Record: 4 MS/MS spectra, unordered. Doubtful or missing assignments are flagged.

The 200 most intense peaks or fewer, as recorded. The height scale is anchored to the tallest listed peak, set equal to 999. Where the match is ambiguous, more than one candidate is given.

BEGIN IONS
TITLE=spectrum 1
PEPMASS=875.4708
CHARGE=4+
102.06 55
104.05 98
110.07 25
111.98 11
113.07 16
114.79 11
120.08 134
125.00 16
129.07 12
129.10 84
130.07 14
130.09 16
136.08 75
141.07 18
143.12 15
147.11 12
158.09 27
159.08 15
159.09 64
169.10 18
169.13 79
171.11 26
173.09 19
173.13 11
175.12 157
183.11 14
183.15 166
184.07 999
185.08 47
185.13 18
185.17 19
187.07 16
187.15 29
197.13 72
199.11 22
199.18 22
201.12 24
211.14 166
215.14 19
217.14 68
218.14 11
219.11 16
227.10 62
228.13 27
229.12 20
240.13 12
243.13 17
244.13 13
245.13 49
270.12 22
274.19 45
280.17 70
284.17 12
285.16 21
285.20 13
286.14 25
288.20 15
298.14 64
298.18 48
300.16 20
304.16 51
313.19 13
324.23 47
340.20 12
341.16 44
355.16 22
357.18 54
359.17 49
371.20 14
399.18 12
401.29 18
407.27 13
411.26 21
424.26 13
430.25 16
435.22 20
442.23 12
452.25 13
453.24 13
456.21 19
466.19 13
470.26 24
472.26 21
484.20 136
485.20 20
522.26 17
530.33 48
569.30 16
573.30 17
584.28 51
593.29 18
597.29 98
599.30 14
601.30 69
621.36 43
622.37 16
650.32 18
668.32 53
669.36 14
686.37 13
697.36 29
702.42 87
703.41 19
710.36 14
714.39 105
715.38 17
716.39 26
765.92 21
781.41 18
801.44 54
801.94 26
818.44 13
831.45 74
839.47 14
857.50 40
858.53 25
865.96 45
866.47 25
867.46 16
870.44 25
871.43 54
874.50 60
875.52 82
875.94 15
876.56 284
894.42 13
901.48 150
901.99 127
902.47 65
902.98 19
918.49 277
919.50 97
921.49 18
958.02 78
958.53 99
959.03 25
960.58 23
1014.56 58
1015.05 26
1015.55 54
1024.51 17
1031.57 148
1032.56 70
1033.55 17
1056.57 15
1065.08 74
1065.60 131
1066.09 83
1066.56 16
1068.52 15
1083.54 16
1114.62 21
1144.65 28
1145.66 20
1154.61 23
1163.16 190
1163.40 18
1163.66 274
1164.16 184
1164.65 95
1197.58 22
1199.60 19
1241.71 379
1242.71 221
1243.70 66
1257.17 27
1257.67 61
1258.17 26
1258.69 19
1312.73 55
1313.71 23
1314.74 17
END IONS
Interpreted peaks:
175.12  y1
304.16  y2
818.44  y7
716.39  y12^2
765.92  y13^2
801.44  y14^2
865.96  y15^2
901.48  y16^2
958.02  y17^2
1014.56  y18^2
1065.08  y19^2
1114.62  y20^2
1163.16  y21^2
1257.17  y23^2
1313.71  y24^2
359.17  b3
871.43  b8
158.09  y1-NH3
714.39  y6-NH3
1056.57  y19-NH3^2
1154.61  y21-NH3^2
270.12  b2-H2O
341.16  b3-H2O
1024.51  b10-NH3
280.17  int(PVT-H2O)
285.16  int(AVN)
286.14  int(DLG)
298.18  int(PVT)
300.16  int(ALD)
411.26  int(PVTL)
102.06  Imm-E
104.05  Imm-M
159.09  Imm-W
801.94  y14^2 13C
866.47  y15^2 13C
901.99  y16^2 13C
1163.66  y21^2 13C
1164.16  y21^2 13C2
1164.65  y21^2 13C3
1257.67  y23^2 13C
1258.17  y23^2 13C2
Interpretation: WTAVNALDLGMPVTLIAEAVLARC[+57.0215]LSGIKEER at M+2 [0.80]; or WTAVN[+0.9840]ALDLGMPVTLIAEAVLARC[+57.0215]LSGIKEER at M+1 [0.10]
A deamidated peptide is hard to tell from a heavier isotope of the unmodified one.
Protein: 6-phosphogluconate dehydrogenase, decarboxylating (ppm-2, Q7SFZ4)

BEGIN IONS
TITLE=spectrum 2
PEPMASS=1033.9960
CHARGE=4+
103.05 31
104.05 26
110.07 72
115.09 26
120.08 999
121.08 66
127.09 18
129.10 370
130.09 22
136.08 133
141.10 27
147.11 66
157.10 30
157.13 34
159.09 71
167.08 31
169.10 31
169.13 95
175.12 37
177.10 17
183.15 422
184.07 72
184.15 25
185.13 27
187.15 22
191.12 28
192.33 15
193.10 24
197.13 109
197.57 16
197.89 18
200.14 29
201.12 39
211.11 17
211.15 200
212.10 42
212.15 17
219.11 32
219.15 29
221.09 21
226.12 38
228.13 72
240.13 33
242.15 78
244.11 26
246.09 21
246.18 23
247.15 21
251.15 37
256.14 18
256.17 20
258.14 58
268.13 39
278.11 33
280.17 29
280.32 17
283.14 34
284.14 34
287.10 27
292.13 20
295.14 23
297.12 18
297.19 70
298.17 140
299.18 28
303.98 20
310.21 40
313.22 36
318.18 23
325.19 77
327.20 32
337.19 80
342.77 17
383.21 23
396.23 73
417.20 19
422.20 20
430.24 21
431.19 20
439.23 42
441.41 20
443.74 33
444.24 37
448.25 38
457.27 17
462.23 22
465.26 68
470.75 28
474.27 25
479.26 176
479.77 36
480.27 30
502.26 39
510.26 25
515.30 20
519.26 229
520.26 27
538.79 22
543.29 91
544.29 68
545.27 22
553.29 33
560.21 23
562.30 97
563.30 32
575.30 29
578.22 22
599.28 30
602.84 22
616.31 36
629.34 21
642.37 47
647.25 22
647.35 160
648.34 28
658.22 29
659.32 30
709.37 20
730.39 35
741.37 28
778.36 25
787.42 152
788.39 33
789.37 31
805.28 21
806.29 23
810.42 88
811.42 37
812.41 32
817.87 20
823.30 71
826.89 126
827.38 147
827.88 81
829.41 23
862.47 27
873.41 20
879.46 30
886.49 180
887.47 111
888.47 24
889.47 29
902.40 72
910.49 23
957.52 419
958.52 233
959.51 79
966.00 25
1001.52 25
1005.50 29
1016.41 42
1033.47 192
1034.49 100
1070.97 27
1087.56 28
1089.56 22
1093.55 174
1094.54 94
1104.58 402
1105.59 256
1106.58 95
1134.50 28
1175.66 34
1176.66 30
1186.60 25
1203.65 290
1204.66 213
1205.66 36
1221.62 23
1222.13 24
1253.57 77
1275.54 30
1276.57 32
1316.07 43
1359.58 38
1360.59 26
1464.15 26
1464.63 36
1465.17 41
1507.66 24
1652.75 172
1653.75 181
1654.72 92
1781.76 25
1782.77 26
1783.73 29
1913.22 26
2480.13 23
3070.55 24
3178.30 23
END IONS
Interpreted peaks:
147.11  y1
462.23  y3
519.26  y4
647.35  y5
810.42  y6
1093.55  y8
1253.57  y9
778.36  y12^2
1652.75  y13
826.89  y13^2
1316.07  y22^2
1359.58  y23^2
448.25  b4
562.30  b5
730.39  b7
787.42  b8
886.49  b9
443.74  b9^2
957.52  b10
479.26  b10^2
1104.58  b11
1203.65  b12
910.49  b18^2
129.10  y1-H2O
130.09  y1-NH3
258.14  y2-H2O
629.34  y5-H2O
817.87  y13-H2O^2
211.15  b2-NH3
430.24  b4-H2O
544.29  b5-H2O
545.27  b5-NH3
470.75  b10-NH3^2
1087.56  b11-NH3
1175.66  a12
141.10  int(PA-CO)
157.10  int(VG)
169.10  int(PA)
169.13  int(VP-CO)
191.12  int(AF-CO)
193.10  int(GY-CO)
197.13  int(VP)
201.12  int(IS)
212.10  int(NP)
219.11  int(AF)
219.15  int(FV-CO)
221.09  int(GY)
226.12  int(PAG)
228.13  int(AGV)
246.09  int(NM)
247.15  int(FV)
256.14  int(PW-CO)
278.11  int(YN)
280.17  int(PIS-H2O)
283.14  int(NPA)
284.14  int(PW)
287.10  int(GDN)
292.13  int(SGF)
298.17  int(PIS)
310.21  int(VPI)
325.19  int(PAGV)
396.23  int(PAGVA)
502.26  int(PISGF)
543.29  int(PAGVAF)
560.21  int(PSTNC[+57.0215])
575.30  int(PWYK)
104.05  Imm-M
120.08  Imm-F
136.08  Imm-Y
159.09  Imm-W
121.08  Imm-F 13C
212.15  b2-NH3 13C
299.18  int(PIS) 13C
479.77  b10^2 13C
480.27  b10^2 13C2
520.26  y4 13C
563.30  b5 13C
811.42  y6 13C
958.52  b10 13C
1105.59  b11 13C
1176.66  a12 13C
1204.66  b12 13C
1205.66  b12 13C2
1653.75  y13 13C
Interpretation: KVGYNPAGVAFVPISGFN[+0.9840]GDNMLEPSTNC[+57.0215]PWYKGWEK at M+2 [0.70]; or KVGYNPAGVAFVPISGFNGDN[+0.9840]MLEPSTNC[+57.0215]PWYKGWEK at M+2 [0.15]
Protein: Elongation factor 1-alpha (tef-1, Q01372)

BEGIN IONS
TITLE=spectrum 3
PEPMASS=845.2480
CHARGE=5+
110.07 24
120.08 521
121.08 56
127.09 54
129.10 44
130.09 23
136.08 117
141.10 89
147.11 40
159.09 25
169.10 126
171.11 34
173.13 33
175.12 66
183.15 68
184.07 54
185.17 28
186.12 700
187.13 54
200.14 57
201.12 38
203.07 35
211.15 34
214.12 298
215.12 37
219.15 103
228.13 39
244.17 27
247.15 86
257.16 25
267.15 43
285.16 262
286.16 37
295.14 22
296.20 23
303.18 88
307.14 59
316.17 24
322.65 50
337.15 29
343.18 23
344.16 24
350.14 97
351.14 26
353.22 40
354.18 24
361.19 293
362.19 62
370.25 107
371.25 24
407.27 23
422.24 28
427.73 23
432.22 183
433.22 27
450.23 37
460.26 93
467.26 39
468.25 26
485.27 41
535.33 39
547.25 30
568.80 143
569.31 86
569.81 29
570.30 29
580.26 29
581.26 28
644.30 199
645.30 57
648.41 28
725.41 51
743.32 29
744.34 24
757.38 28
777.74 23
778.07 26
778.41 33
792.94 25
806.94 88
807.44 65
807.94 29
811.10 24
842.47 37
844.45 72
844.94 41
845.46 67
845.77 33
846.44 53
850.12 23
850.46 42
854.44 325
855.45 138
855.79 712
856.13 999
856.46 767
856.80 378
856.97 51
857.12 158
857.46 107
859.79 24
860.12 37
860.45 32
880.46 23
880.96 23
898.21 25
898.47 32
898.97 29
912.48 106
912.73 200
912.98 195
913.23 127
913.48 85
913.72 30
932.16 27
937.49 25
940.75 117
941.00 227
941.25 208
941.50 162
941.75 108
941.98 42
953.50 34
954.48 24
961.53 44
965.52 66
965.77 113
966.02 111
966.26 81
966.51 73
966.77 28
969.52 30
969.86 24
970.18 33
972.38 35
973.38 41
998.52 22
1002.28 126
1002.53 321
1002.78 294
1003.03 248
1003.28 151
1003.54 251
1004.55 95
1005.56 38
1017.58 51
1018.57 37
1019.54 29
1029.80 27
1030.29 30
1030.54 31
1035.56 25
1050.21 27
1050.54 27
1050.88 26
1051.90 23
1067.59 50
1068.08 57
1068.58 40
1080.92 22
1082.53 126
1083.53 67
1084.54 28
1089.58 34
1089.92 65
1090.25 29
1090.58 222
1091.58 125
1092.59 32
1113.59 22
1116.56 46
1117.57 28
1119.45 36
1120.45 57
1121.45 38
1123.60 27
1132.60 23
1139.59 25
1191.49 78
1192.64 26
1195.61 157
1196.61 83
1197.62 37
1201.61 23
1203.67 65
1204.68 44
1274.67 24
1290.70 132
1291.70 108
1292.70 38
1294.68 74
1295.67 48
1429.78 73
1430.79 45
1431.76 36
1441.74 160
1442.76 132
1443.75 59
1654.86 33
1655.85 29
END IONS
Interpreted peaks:
175.12  y1
303.18  y3
432.22  y4
547.25  y5
644.30  y6
322.65  y6^2
757.38  y7
854.44  y8
427.73  y8^2
953.50  y9
1116.56  y10
1429.78  y13
855.79  y23^3
214.12  b2
361.19  b3
460.26  b4
1654.86  b15
1089.58  b29^3
1192.64  b32^3
468.25  y9-H2O^2
1274.67  y23-NH3^2
343.18  b3-H2O
344.16  b3-NH3
186.12  a2
407.27  int(VPLP)
120.08  Imm-F
136.08  Imm-Y
121.08  Imm-F 13C
187.13  a2 13C
215.12  b2 13C
362.19  b3 13C
433.22  y4 13C
645.30  y6 13C
855.45  y8 13C
856.13  y23^3 13C
856.46  y23^3 13C2
856.80  y23^3 13C3
1089.92  b29^3 13C
1090.25  b29^3 13C2
1090.58  b29^3 13C3
1117.57  y10 13C
1430.79  y13 13C
1655.85  b15 13C
Interpretation: NVFVIGATNRPEQLDPALC[+57.0215]RPGRLDSLIYVPLPDEAGR at M+3 [0.80]; or NVFVIGATN[+0.9840]RPEQLDPALC[+57.0215]RPGRLDSLIYVPLPDEAGR at M+2 [0.05]
A deamidated peptide is hard to tell from a heavier isotope of the unmodified one.
Protein: Cell division control protein Cdc48 (NCU00018, U9W4Q2)

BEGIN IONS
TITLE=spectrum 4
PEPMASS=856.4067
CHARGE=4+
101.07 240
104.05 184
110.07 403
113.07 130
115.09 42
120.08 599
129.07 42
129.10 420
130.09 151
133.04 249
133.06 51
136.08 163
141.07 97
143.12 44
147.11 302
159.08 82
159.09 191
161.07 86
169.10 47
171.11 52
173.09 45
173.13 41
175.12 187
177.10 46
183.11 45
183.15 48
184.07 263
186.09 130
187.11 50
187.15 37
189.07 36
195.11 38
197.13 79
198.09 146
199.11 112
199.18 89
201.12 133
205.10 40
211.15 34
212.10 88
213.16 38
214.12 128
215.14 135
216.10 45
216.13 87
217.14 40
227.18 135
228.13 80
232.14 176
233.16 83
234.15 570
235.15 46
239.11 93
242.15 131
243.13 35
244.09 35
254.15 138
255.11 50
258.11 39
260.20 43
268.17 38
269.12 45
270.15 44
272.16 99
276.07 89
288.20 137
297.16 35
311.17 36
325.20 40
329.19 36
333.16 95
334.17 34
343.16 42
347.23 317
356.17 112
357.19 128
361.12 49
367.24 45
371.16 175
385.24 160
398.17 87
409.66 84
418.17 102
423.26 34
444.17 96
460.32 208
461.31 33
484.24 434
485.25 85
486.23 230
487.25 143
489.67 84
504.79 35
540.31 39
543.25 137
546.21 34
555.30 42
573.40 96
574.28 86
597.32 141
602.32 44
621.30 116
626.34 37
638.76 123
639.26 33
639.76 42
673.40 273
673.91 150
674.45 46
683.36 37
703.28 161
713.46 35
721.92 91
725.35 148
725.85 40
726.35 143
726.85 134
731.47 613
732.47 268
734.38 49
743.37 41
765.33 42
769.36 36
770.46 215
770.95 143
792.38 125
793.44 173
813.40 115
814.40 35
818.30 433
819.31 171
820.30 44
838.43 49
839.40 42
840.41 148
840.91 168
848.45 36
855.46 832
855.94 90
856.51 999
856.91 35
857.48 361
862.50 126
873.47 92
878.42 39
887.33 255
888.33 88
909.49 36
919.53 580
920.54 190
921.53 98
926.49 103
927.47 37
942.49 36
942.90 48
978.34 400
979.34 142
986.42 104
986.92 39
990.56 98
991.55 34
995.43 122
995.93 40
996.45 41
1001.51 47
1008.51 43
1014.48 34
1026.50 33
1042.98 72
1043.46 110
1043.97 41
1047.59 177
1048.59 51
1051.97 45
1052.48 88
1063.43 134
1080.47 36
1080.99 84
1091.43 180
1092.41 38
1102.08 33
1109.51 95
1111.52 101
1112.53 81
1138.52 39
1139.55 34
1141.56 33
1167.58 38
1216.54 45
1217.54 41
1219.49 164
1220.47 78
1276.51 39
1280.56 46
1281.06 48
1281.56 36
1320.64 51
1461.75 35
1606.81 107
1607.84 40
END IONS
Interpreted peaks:
147.11  y1
234.15  y2
347.23  y3
460.32  y4
573.40  y5
674.45  y6
731.47  y7
862.50  y8
919.53  y9
990.56  y10
1047.59  y11
1102.08  y23^2
357.19  b3
486.23  b4
543.25  b5
703.28  b6
818.30  b7
409.66  b7^2
978.34  b8
489.67  b8^2
1091.43  b9
546.21  b9^2
1219.49  b10
1276.51  b11
638.76  b11^2
995.43  b17^2
1051.97  b18^2
1080.47  b19^2
1216.54  b23^2
1280.56  b25^2
129.10  y1-H2O
130.09  y1-NH3
216.13  y2-H2O
713.46  y7-H2O
269.12  b2-NH3
942.90  b16-H2O^2
986.42  b17-H2O^2
1042.98  b18-H2O^2
1043.46  b18-NH3^2
1063.43  a9
129.07  int(GA)
141.07  int(GT-H2O)
143.12  int(LG-CO)
159.08  int(GT)
161.07  int(GM-CO)
171.11  int(LG)
173.13  int(SL-CO)
177.10  int(GF-CO)
183.11  int(SL-H2O)
186.09  int(QG)
187.15  int(IT-CO)
189.07  int(GM)
197.13  int(IT-H2O)
198.09  int(GGT-H2O)
199.18  int(LL-CO)
201.12  int(SL)
205.10  int(GF)
215.14  int(IT)
216.10  int(GGT)
227.18  int(LL)
228.13  int(LGG)
239.11  int(TH)
242.15  int(LQ)
254.15  int(GTL-H2O)
258.11  int(AEG)
272.16  int(GTL)
276.07  int(C[+57.0215]D)
333.16  int(QGF)
385.24  int(GTLL)
101.07  Imm-Q
104.05  Imm-M
110.07  Imm-H
120.08  Imm-F
133.04  Imm-C(cam)
235.15  y2 13C
639.26  b11^2 13C
639.76  b11^2 13C2
732.47  y7 13C
819.31  b7 13C
920.54  y9 13C
921.53  y9 13C2
979.34  b8 13C
986.92  b17-H2O^2 13C
995.93  b17^2 13C
1048.59  y11 13C
1052.48  b18^2 13C
1281.06  b25^2 13C
1281.56  b25^2 13C2
Interpretation: REAEGC[+57.0215]DC[+57.0215]LQGFQITHSLGGGTGAGMGTLLISK at M+1 [0.55]; or REAEGC[+57.0215]DC[+57.0215]LQGFQ[+0.9840]ITHSLGGGTGAGMGTLLISK [0.35]; or REAEGC[+57.0215]DC[+57.0215]LQ[+0.9840]GFQITHSLGGGTGAGMGTLLISK [0.05]
A deamidated peptide is hard to tell from a heavier isotope of the unmodified one.
Protein: Tubulin beta chain (tub-2, P05220)

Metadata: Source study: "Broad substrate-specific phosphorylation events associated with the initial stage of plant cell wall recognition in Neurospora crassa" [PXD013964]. Source organism: Neurospora crassa. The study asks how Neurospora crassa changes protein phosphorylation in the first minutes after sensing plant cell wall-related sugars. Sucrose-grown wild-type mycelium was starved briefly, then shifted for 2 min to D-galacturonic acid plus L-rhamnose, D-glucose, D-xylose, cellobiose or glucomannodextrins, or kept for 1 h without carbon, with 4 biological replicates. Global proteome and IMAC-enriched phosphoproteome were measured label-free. Sample conditions: strain: FGSC 2489; genotype: wild type; medium: Vogel's salts, pre-grown on 2% sucrose; treatment: D-xylose; dose: 2 mM; time: 2 minute. For digestion, trypsin was used. Acquired on Q Exactive.